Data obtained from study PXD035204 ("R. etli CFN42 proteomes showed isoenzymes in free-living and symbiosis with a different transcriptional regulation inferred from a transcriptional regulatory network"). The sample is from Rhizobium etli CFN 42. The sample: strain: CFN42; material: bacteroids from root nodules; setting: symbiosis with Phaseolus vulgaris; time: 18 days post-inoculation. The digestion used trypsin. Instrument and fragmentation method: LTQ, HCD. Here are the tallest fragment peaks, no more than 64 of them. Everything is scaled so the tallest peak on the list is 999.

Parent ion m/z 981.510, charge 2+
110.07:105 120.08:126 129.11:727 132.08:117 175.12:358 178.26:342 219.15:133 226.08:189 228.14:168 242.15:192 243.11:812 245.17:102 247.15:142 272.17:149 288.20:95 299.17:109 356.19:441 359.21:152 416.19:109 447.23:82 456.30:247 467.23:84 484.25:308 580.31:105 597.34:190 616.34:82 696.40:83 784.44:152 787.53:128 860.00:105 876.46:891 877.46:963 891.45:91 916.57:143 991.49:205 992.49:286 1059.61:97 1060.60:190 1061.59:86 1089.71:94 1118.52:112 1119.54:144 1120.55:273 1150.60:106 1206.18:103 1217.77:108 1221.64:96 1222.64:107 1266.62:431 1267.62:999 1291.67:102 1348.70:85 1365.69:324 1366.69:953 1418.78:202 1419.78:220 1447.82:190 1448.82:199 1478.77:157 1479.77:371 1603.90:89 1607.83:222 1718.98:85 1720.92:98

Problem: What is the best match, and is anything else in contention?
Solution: NQLQIVFQDPYGSLSPR (prob. 99%)

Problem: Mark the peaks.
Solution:
120.08: immonium F
175.12: y(1)
226.08: b(2)-NH3
243.11: b(2)
272.17: y(2)
356.19: b(3)
359.21: y(3)
467.23: b(4)-NH3
484.25: b(4)
580.31: b(5)-NH3
597.34: b(5)
616.34: y(6)
696.40: b(6)
876.46: y(8)
877.46: y(8) iso1
991.49: y(9)
1119.54: y(10)
1266.62: y(11)
1365.69: y(12)
1478.77: y(13)